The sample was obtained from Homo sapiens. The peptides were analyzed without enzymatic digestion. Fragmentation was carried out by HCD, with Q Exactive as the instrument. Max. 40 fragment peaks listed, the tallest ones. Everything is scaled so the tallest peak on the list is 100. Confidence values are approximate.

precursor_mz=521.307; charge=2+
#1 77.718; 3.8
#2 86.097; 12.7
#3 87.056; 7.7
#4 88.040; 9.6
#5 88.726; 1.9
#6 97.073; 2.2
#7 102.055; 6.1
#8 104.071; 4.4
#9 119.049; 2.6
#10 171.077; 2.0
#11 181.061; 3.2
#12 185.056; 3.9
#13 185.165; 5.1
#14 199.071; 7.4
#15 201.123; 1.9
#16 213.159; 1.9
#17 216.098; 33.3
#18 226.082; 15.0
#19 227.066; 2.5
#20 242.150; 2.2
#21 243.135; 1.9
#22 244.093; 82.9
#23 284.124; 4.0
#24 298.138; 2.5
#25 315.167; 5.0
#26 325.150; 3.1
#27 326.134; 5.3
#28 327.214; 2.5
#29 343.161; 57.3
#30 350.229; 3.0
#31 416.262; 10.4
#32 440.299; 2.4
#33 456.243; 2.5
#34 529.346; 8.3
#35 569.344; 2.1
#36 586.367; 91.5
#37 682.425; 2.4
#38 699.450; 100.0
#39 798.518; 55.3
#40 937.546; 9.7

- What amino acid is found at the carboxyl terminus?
  Leucine or isoleucine (L/I)

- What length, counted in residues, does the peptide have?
  Its length is 9 residues.

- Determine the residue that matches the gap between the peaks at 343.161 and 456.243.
  Gap 113.082: leucine or isoleucine (L/I), residue mass 113.084.

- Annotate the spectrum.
  86.097	immonium L/I
87.056	a1+
102.055	immonium E
185.165	int VI-CO
213.159	int VI
216.098	a2+
226.082	b2-H2O+
227.066	b2-NH3+
242.150	y2-H2O+
243.135	y2-NH3+
244.093	b2+
315.167	a3+
325.150	b3-H2O+
326.134	b3-NH3+
327.214	int GIR
343.161	b3+
350.229	y6++
416.262	y3+
440.299	int IGIR
456.243	b4+
529.346	y4+
569.344	y5-NH3+
586.367	y5+
682.425	y6-NH3+
699.450	y6+
798.518	y7+

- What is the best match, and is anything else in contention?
  NEVIGIRQL, high, 98%